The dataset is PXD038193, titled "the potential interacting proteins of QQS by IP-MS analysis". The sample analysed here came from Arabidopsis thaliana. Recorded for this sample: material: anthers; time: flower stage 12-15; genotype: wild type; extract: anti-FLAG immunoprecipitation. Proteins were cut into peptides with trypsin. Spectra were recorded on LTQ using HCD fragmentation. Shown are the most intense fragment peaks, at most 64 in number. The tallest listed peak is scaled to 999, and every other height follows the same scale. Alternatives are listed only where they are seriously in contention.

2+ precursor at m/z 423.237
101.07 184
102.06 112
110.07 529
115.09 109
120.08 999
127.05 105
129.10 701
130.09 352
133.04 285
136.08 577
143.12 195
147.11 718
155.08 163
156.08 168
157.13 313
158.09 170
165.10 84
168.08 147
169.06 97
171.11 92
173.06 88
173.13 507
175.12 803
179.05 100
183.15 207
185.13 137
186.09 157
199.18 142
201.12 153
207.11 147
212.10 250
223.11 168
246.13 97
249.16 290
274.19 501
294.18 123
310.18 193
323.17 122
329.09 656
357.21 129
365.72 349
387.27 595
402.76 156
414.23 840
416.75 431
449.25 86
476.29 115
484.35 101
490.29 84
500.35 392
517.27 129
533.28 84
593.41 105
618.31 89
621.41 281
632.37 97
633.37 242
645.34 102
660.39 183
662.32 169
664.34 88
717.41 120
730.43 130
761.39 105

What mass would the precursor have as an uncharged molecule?
Taking the proton mass 1.00728 off the m/z and then multiplying by 2 gives 844.459 Da.

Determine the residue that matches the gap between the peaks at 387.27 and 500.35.
Difference 113.08, in line with leucine or isoleucine (L/I) (residue mass 113.08).

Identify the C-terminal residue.
Residue: arginine (R).

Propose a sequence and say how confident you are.
QGC[Carbamidomethyl]LLVR
ID confidence: 99%
Other contenders: none

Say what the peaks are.
a1 = 101.07, Imm-C(cam) = 133.04, a2 = 158.09, b2-H2O = 168.08, b2-NH3 = 169.06, y1 = 175.12, b2 = 186.09, y2 = 274.19, b3-NH3 = 329.09, y3 = 387.27, prec-H2O 2+ = 414.23, y4 = 500.35, y5 = 660.39, y6 = 717.41